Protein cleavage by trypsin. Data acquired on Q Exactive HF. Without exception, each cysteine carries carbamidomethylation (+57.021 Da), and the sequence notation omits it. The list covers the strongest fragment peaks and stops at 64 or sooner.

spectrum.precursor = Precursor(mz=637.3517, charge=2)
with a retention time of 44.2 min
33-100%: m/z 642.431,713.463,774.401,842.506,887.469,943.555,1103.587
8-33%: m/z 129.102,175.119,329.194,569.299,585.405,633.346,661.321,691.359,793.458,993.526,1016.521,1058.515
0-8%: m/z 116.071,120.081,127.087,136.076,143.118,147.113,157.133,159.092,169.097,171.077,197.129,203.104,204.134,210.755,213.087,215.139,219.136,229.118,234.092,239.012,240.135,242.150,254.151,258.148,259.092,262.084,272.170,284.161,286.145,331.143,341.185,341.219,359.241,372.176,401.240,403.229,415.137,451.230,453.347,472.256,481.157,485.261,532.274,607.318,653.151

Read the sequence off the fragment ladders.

The precursor's neutral mass is 1272.689 Da, given m/z 637.3517 and charge 2+.

y fragments, read from the C-terminus, starting with one water and one proton (19.018):
y1 175.119: +156.101 = R
y3 359.241: +184.122 = a gap that fits A + L/I (order open)
y5 585.405: +226.164 = perhaps L/I + L/I
y6 642.431: +57.026 = G
y7 713.463: +71.032 = A
y8 842.506: +129.043 = E
y9 943.555: +101.049 = T
y10 1103.587: +160.032 = C(+57.02)
From: last y ion; to: whole peptide (MH+); difference: 170.11 = a gap that fits A + V, or G + L/I (order open)

The steps fix <gap 170.11>CTEAG<gap 226.164><gap 184.122>R, where a mass stands for residues that they leave open.

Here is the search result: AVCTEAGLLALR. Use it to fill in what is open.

170.11 Da is AV, whose residues add up to 170.106.
226.164 Da is LL, whose residues add up to 226.168.
184.122 Da is AL, whose residues add up to 184.121.
The whole peptide comes to 1272.686 Da, against 1272.689 measured.

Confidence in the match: 0.99
Identified fragments: 143.118: a2, 175.119: y1, 234.092: int. CT-CO, 242.150: int. AGL, 262.084: int. CT, 331.143: b3, 359.241: y3, 585.405: y5, 642.431: y6, 713.463: y7, 842.506: y8, 943.555: y9, 1103.587: y10